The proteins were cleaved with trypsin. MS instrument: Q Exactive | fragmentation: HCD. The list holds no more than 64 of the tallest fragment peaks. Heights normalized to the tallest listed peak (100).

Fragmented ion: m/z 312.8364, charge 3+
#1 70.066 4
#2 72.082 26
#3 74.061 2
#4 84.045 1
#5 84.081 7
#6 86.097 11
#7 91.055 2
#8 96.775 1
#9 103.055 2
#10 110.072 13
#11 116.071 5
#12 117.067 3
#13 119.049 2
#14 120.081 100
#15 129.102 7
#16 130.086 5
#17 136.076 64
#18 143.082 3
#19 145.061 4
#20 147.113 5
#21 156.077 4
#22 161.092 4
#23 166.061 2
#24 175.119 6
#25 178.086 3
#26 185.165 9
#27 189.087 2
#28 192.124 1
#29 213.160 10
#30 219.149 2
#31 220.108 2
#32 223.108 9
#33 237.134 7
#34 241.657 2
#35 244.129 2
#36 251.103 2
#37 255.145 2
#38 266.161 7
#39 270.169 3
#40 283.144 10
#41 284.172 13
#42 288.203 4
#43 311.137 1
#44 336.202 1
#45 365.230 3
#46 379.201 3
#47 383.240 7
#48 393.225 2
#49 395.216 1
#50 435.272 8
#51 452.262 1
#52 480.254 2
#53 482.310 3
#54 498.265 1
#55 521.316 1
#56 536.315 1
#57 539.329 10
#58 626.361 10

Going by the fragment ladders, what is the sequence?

The neutral mass of the precursor (m/z 312.8364, 3+) is 935.487 Da.

y series read C-terminus first; origin at water plus a proton (19.018):
y1 147.113: +128.095 = K
y2 284.172: +137.059 = H
y3 383.240: +99.068 = V
y4 482.310: +99.070 = V
y5 539.329: +57.019 = G
y6 626.361: +87.032 = S
Last y ion to whole peptide (MH+): 310.13 = a gap that could be F + Y

So far the sequence reads [310.13]SGVVHK, with masses in place of the unread parts.

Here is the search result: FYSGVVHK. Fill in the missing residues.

310.13: FY, 310.132 by calculation
Total: 935.487 Da calculated, 935.487 Da from the precursor.

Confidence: 0.99
Peaks accounted for: immonium F = 120.081, immonium Y = 136.076, immonium V = 72.082, immonium H = 110.072, y2+ = 284.172, y5+ = 539.329, a2+ = 283.144, y6+ = 626.361, int YS-CO = 223.108, y3+ = 383.240, immonium K-NH3 = 84.081, y1-H2O+ = 129.102, int VH = 237.134, y2-H2O+ = 266.161, y1+ = 147.113, y1-NH3+ = 130.086, int SG = 145.061, int SG-CO = 117.067, y3-H2O+ = 365.230, y5++ = 270.169, y4+ = 482.310, int YS = 251.103, y1++ = 74.061, int GVVH = 393.225, int SGV = 244.129, y4++ = 241.657, int VVH = 336.202, b2+ = 311.137, y7++ = 395.216, y3++ = 192.124